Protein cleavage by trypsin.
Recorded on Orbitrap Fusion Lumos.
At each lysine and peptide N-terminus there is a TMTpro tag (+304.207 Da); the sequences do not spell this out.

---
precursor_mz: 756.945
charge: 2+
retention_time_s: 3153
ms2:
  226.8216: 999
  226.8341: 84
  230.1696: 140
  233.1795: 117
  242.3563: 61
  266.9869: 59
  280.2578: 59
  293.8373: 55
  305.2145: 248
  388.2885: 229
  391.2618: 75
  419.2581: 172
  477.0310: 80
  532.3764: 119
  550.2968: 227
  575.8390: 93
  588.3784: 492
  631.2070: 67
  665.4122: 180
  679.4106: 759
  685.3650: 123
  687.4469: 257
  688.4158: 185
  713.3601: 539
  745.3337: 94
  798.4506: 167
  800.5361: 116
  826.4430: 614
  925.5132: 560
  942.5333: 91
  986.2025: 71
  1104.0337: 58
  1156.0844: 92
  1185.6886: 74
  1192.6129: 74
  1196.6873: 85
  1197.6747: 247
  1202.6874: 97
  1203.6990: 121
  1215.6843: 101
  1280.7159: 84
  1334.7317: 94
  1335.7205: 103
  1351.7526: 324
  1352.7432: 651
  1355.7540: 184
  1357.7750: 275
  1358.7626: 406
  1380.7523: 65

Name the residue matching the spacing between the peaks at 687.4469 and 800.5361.
That is a gap of 113.0892, so it matches leucine or isoleucine (L/I) (residue mass 113.0841).

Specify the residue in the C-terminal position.
H, histidine.

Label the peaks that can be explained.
{"y2 +KH": 588.3784, "y3 +V": 687.4469, "y4 +I": 800.5361, "b1 +N": 419.2581, "b2 +M": 550.2968, "b3 +Y": 713.3601, "b4 +I": 826.4430, "b5 +V": 925.5132, "b6++ +K": 679.4106, "a1": 391.2618, "a3": 685.3650, "a4": 798.4506, "cleaved tag": 305.2145}

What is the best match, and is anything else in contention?
  NMYIVKH, probability 0.99

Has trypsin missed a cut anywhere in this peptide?
1, after K6.

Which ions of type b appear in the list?
b1, b2, b3, b4, b5 and b6.

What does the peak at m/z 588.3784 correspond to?
The identity of the m/z 588.3784 peak is y2: the last 2 residues (KH), charge 1+.

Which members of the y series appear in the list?
y2, y3 and y4.